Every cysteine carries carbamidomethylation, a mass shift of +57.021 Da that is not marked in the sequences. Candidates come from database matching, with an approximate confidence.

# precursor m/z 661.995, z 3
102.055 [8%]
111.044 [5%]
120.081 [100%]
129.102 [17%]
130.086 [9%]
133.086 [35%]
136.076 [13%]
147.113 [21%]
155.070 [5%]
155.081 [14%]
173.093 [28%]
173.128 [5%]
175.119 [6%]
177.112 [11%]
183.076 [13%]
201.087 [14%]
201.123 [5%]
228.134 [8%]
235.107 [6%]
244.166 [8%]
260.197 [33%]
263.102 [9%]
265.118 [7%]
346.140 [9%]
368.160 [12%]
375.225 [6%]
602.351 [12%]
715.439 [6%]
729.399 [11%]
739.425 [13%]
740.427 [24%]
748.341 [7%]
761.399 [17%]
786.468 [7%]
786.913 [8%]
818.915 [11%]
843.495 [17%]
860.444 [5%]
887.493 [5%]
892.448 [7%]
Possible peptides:
  EAFDFRPGM(ox)MAINLDLK (uncertain)
  EAFDFRPGMM(ox)AINLDLK (uncertain)
Localization is not certain.
Protein match: S-adenosylmethionine synthase 3 (METK3, Q9SJL8)
Assigned peaks under the best match:
Imm-F: 120.081
y2: 260.197
a2: 173.093
y1: 147.113
y13 2+: 761.399
y1-H2O: 129.102
b2: 201.087
int(PG): 155.081
b2-H2O: 183.076
y5: 602.351
y14 2+: 818.915
y13-CH4SO 2+: 729.399
int(FD): 263.102
y1-NH3: 130.086
a1: 102.055
y14-CH4SO 2+: 786.913
int(IN): 228.134
y15 2+: 892.448
y7: 786.468
b6-H2O: 748.341
y3: 375.225
y6: 715.439
int(FD-CO): 235.107
y15-CH4SO 2+: 860.444

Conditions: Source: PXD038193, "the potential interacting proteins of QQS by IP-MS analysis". This sample is of Arabidopsis thaliana origin. Sample conditions: material: anthers; time: flower stage 12-15; genotype: wild type; extract: anti-FLAG immunoprecipitation. Proteins were proteolysed with trypsin. Note that the data were acquired on LTQ with HCD fragmentation.